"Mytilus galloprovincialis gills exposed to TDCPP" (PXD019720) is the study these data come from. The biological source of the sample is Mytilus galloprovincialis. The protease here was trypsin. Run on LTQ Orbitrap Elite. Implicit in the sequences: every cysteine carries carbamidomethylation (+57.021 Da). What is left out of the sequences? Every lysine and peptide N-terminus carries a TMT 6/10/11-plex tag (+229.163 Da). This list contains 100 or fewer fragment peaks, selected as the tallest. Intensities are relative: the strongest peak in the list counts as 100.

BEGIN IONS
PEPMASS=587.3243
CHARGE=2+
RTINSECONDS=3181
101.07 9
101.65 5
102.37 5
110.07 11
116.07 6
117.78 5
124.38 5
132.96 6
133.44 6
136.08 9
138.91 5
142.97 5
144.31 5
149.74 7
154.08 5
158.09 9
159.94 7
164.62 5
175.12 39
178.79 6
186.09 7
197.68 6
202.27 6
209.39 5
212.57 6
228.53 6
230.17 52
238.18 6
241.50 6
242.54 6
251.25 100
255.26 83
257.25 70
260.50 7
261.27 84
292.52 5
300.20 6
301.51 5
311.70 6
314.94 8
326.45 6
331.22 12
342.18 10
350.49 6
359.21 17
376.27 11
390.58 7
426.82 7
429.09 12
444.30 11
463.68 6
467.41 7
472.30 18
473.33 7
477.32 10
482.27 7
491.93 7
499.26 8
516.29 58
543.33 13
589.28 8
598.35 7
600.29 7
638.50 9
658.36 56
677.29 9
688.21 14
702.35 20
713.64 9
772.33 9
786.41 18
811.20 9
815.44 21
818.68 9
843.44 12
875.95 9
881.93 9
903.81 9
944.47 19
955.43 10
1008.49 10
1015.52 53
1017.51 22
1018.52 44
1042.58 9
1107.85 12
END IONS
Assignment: EIADQGGVR (high)
Modified residues: only the fixed ones | Chemical formula: C46[13C]4H85N14[15N]O17 | Error: -1.0 ppm | Explained intensity: 30% | Bond coverage: 7 of 8 | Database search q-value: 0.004 | Source protein: C2 domain-containing protein 3 (MGAL_10B066341, A0A8B6EWY9) | Taxon: Mytilus galloprovincialis
Fragment annotation: y1 = 175.12; y5 = 516.29; y7 = 702.35; y8 = 815.44; b1 = 359.21; b2 = 472.30; b3 = 543.33; b4 = 658.36; b5 = 786.41; b6 = 843.44; y1-17 = 158.09; y5-17 = 499.26; a1 = 331.22; a2 = 444.30; int. QGGV = 342.18; imm Q = 101.07; intact tag = 230.17